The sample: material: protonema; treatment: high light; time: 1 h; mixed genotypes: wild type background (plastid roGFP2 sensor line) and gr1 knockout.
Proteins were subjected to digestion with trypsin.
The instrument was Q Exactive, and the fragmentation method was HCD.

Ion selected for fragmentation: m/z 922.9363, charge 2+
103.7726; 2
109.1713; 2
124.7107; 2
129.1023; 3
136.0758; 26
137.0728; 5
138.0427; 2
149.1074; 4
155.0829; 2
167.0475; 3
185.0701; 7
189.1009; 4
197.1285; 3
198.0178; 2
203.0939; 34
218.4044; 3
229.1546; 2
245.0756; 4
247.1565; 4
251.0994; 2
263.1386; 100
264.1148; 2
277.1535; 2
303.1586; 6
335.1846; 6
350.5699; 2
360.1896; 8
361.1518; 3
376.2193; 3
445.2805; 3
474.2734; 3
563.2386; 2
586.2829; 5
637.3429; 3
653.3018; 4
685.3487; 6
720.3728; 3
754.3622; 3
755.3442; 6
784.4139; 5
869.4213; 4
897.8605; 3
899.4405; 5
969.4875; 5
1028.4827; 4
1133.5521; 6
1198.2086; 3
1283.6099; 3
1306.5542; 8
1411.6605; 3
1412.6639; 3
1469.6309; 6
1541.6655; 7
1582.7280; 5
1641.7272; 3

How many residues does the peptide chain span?
Peptide length = 16 residues.

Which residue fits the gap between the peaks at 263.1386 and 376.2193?
gap=113.0807; residue=leucine or isoleucine (L/I); residue mass=113.0841

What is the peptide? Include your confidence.
AAEKGEVVDEYDYLPF 0.99

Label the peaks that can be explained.
263.1386 = y2, 376.2193 = y3, 586.2829 = b6, 685.3487 = b7, 784.4139 = b8, 899.4405 = b9, 1028.4827 = b10, 1306.5542 = b12, 1469.6309 = b13, 1582.7280 = b14, 245.0756 = int DE, 277.1535 = int YL, 136.0758 = imm. Y

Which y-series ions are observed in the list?
y2 and y3.

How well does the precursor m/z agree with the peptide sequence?
The calculated value is m/z 922.9331, and the resulting error is +3.5 ppm.

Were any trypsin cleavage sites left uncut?
The peptide has 1, after K4.